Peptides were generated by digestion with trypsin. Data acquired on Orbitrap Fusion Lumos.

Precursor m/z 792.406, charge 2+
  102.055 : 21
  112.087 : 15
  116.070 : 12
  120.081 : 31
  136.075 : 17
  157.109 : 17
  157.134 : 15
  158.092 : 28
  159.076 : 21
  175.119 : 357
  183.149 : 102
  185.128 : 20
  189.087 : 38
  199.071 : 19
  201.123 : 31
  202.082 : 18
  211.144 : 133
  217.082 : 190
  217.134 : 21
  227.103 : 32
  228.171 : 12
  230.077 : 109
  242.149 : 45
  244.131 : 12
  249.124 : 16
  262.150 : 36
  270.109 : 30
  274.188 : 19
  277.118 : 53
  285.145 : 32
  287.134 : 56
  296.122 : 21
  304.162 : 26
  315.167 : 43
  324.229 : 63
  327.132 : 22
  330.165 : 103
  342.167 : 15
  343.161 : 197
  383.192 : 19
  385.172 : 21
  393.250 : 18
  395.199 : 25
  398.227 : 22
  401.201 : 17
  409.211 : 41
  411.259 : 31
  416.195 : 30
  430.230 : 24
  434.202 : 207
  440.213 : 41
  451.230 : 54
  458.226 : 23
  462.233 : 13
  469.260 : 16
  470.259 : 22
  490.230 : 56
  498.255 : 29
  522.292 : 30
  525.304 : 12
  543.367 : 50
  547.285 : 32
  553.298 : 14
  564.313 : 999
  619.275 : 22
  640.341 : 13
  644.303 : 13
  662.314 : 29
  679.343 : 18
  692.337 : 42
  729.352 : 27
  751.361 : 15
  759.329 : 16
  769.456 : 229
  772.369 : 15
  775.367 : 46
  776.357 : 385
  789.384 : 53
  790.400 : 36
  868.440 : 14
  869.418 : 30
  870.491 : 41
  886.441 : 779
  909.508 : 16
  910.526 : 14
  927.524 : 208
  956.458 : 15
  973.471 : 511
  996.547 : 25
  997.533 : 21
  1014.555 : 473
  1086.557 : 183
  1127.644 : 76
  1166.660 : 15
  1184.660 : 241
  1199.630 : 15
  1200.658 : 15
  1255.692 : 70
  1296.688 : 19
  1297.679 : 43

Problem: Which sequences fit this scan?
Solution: ASEPLLSPPPFGESR (confident)

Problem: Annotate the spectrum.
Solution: E immonium = 102.055; R-17 immonium = 112.087; F immonium = 120.081; y1-18 = 157.109; y1-17 = 158.092; b2 = 159.076; y1 = 175.119; y2 = 262.150; b3-18 = 270.109; internal-PLL = 324.229; b4 = 385.172; y7(2+) = 395.199; internal-PLLS = 411.259; a5 = 470.259; b5 = 498.255; y12-17(2+) = 640.341; y6 = 692.337; y7-17 = 772.369; y7 = 789.384; y8-18 = 868.440; y8-17 = 869.418; y8 = 886.441; y9-17 = 956.458; y9 = 973.471; y10 = 1086.557; y11 = 1199.630; y12 = 1296.688

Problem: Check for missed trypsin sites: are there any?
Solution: No missed sites.

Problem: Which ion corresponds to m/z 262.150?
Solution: The peak at m/z 262.150 comes from y2, that is, the last 2 residues (SR), charge 1+.